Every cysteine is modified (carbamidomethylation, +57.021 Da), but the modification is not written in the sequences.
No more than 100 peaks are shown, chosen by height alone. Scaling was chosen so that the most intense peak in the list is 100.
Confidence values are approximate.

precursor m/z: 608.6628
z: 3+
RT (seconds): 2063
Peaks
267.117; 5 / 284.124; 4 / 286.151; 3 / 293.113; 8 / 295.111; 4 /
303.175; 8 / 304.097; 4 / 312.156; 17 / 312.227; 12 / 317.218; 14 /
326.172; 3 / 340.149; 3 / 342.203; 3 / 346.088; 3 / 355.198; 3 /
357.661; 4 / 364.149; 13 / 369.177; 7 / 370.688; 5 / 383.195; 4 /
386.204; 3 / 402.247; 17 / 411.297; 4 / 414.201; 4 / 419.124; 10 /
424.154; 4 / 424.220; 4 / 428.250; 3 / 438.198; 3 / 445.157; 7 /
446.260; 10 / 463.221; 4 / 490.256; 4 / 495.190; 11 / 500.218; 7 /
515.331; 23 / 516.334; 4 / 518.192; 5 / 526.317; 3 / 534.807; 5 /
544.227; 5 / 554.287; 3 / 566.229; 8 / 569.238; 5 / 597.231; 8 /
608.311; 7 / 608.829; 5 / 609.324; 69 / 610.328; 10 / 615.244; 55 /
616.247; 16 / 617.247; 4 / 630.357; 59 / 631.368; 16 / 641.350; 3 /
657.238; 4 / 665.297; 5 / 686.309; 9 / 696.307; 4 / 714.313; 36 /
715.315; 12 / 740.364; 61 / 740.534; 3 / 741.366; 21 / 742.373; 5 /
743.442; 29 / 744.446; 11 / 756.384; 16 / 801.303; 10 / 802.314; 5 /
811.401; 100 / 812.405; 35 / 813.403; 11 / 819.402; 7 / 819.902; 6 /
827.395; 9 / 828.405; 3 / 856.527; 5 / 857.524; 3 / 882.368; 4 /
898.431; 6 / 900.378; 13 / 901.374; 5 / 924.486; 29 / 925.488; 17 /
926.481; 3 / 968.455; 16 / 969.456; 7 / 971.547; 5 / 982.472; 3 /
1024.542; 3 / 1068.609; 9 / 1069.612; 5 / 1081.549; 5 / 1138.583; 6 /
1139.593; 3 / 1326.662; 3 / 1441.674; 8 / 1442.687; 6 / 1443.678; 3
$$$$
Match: VLVVDDDPDLLDLVQR
How sure: confident
Modifications: none; Calculated monoisotopic mass: 1822.9676 Da; Error: -0.6 ppm; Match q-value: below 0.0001; Order not fixed by the main ion series: V1-V3, Q15-R16
Labelled peaks: 630.357 y5, 743.442 y6, 515.331 y4, 402.247 y3, 756.384 b7, 968.455 b9, 312.227 b3, 744.446 y6 13C, 1068.609 y9, 303.175 y2, 445.157 int. VDDD, 969.456 b9 13C, 856.527 y7, 534.807 y9++, 1069.612 y9 13C, 1081.549 b10, 971.547 y8, 516.334 y4 13C, 411.297 b4, 641.350 b6, 526.317 b5, 857.524 y7 13C, 286.151 y2-NH3, 326.172 int. PDL, 342.203 int. DLL, 346.088 int. DDD
Further peaks fit a co-eluting peptide: GEPVDGMDVLAMYEAVK, charge 3, m/z 608.62; its peaks: 284.124 b3, 317.218 y3, 383.195 b4, 446.260 y4, 609.324 y5, 740.364 y6, 811.401 y7, 900.378 b9, 924.486 y8, 1138.583 y10, 1441.674 y13

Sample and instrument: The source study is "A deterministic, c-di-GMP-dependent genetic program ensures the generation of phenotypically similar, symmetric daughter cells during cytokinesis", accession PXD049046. Biological source: Myxococcus xanthus. The sample: material: cells; treatment: biotin 100 µM and cephalexin 35 µg/ml; time: 4 h; medium: 1% CTT liquid medium; extract: streptavidin enrichment of biotinylated proteins, on-bead tryptic digest. Enzymatic digestion was performed using trypsin. Fragmentation was carried out by HCD, with Orbitrap Exploris 480 as the instrument.